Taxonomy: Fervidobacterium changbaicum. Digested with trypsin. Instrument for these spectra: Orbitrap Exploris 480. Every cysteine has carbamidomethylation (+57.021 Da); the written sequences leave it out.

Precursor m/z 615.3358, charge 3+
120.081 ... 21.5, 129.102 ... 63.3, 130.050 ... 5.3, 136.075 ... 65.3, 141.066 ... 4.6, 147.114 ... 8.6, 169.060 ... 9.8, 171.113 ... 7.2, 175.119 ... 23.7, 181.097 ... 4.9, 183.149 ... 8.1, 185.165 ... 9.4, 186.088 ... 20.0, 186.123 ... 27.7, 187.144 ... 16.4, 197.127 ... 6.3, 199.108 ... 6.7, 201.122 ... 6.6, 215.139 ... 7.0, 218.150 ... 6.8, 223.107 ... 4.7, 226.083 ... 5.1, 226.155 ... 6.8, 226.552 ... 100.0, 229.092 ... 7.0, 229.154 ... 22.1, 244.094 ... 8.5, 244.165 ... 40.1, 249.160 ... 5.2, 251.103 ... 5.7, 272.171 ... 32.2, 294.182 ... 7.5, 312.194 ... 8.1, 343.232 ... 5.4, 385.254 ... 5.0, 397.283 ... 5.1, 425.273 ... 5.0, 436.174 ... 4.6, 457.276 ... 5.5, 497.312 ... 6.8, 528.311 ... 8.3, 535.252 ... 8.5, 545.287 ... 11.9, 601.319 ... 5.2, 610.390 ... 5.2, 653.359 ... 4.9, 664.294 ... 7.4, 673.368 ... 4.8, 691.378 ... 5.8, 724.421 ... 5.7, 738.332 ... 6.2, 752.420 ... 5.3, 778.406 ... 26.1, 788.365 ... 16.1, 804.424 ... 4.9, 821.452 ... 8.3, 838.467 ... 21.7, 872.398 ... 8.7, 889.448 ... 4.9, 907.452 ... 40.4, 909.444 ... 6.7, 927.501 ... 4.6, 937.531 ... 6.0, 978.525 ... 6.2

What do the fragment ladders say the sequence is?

The neutral mass of the precursor (m/z 615.3358, 3+) is 1842.986 Da.

The y-ion series, read from the C-terminus, with a start of 19.018 (water plus a proton):
y1 147.114: +128.096 = K
y2 244.165: +97.051 = P
y3 343.232: +99.067 = V
y4 457.276: +114.044 = N
y5 528.311: +71.035 = A
y6 691.378: +163.067 = Y
y7 778.406: +87.028 = S
y8 907.452: +129.046 = E
From the end of the y ladder to the whole peptide (MH+): 936.54 = residues left unassigned

b series read N-terminus first; origin at a proton (1.007):
b2 186.123: +185.116 = a gap (could be G + K, in either order)
b(n) 497.312: +311.189 = residues left unassigned
b(n) 610.390: +113.078 = L/I
b(n) 724.421: +114.031 = N
b(n) 838.467: +114.046 = N
b(n) 937.531: +99.064 = V

What the steps support is [gap 185.116][gap 311.189]LNNVESYANVPK; they leave the rest open. Leu and Ile weigh the same, so both are written L.

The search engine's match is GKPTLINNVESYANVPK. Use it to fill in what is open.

185.116 Da is GK, whose residues add up to 185.116.
311.189 Da is PTL, whose residues add up to 311.185.
Peptide mass: 1842.984 Da (calculated).

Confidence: confident
Peak annotations:
136.075 → Imm-Y
129.102 → y1-H2O
907.452 → y8
244.165 → y2
186.123 → b2
778.406 → y7
838.467 → b8
147.114 → y1
821.452 → b8-NH3
528.311 → y5
226.155 → y2-H2O
497.312 → b5
937.531 → b9
691.378 → y6
724.421 → b7
457.276 → y4
343.232 → y3
610.390 → b6
249.160 → b5^2+
425.273 → internal PTLI
889.448 → y8-H2O
653.359 → internal PTLINN